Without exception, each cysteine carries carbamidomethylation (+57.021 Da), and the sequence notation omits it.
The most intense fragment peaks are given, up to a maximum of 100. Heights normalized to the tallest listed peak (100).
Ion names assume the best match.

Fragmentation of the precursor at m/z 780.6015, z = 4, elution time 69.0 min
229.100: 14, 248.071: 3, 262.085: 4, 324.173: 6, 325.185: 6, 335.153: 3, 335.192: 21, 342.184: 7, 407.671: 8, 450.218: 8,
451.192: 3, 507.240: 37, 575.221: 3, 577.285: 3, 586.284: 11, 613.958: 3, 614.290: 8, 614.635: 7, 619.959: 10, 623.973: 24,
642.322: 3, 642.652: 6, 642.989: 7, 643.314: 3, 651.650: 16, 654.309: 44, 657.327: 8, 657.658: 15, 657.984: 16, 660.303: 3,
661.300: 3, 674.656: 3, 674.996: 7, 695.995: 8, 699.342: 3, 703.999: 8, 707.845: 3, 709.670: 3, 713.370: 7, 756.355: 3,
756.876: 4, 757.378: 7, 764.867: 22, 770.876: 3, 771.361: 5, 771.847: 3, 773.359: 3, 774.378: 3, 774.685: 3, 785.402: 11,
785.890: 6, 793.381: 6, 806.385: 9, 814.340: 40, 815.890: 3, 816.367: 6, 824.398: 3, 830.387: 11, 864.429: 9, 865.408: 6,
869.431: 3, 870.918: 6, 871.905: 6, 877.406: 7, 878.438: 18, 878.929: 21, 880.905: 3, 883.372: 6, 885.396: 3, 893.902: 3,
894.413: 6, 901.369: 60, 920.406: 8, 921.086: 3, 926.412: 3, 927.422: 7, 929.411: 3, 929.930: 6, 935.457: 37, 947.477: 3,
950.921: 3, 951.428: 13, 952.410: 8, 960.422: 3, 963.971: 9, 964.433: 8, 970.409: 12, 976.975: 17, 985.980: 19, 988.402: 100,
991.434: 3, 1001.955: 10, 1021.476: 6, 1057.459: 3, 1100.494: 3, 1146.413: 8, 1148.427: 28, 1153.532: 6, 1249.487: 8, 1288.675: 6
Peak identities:
229.100  internal PM
248.071  internal CS
262.085  internal TC
324.173  b3-H2O
325.185  internal PNL
335.192  y3
342.184  b3
407.671  y7++
450.218  y4
451.192  y8++
507.240  y5
623.973  b16+++
654.309  y6
657.658  b17+++
713.370  b12++
756.876  b13++
757.378  b13++ isotope
785.402  b14++
814.340  y7
869.431  b15-H2O++
878.438  b15++
883.372  y8-H2O
901.369  y8
926.412  y24+++
935.457  b16++
970.409  y9-H2O
976.975  b17-H2O++
985.980  b17++
988.402  y9
991.434  b26+++
1100.494  b19-H2O++
1148.427  y10
1249.487  y11
1288.675  b11
Best candidate: LPMPNLKDELHHSGWNTCSSCFGDSTK picked at isotope +1
Reliability: 0.90
Modified residues: only the fixed ones; Matched intensity: 59%; Bond coverage: 16 of 26; Protein match: Methanethiol oxidase (SELENBP1, Q13228); Location: 63-89; Species: Homo sapiens; Order not fixed by the main ion series: L1-M3, P4-H11, S25-T26

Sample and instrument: The sample was taken from Homo sapiens. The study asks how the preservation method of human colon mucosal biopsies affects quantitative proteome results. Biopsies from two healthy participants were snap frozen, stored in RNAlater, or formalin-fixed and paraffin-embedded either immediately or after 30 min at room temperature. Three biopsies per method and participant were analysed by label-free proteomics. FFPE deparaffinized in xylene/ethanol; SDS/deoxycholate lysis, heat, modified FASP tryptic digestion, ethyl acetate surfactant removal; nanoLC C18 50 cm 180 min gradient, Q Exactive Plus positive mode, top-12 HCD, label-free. Experimental condition: material: colon mucosal biopsy (sigmoid colon); clinical group: healthy; treatment: snap frozen; time: 0 min before stabilization; method: label-free nanoLC-MS/MS, Q Exactive Plus, positive HCD. Enzyme: trypsin. These are HCD spectra.